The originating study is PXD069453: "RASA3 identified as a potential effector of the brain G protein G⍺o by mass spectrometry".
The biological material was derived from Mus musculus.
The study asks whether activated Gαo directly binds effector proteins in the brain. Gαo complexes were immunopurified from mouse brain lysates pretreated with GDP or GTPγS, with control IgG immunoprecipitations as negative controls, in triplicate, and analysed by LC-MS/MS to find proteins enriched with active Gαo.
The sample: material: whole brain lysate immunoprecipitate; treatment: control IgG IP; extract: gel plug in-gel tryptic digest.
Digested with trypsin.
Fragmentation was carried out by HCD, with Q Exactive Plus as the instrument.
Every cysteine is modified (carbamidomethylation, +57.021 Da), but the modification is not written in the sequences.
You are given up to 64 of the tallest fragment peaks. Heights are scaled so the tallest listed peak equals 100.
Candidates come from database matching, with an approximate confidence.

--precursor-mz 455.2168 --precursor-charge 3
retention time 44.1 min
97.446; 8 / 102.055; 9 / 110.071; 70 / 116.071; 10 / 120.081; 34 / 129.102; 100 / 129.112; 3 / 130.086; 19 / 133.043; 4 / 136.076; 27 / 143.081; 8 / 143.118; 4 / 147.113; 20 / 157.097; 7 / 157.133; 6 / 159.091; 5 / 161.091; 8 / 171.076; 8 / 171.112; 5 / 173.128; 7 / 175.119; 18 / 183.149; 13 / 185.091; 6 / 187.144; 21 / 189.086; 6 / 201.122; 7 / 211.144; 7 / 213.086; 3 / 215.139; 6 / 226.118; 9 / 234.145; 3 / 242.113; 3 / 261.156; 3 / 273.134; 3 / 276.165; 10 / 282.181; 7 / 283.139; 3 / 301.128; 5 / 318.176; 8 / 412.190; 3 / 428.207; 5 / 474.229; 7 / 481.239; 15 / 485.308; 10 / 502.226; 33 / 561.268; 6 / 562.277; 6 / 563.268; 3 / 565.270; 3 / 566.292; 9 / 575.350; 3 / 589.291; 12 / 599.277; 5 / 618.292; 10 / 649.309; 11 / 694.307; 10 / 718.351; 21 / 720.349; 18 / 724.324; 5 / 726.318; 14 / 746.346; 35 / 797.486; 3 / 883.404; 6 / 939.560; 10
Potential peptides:
* SREEPFHYGNK (very strong, 99%)
Elemental formula: C60H86N18O19; Monoisotopic mass: 1362.6317 Da; Precursor error: -2.3 ppm; Intensity explained: 56%; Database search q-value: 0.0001; Protein's organism: Mus musculus; Precursor neutral mass: 1362.629 Da; Residues the ladder does not order: S1-E4
Fragment matches: {"immonium E": 102.06, "immonium H": 110.07, "immonium F": 120.08, "y1-H2O": 129.10, "immonium R": 129.11, "y1-NH3": 130.09, "immonium Y": 136.08, "y1": 147.11, "y2": 261.16, "y3": 318.18, "a4": 474.23, "y4": 481.24, "b4": 502.23, "b5": 599.28, "y5": 618.29, "a6": 718.35, "b6": 746.35, "b7": 883.40}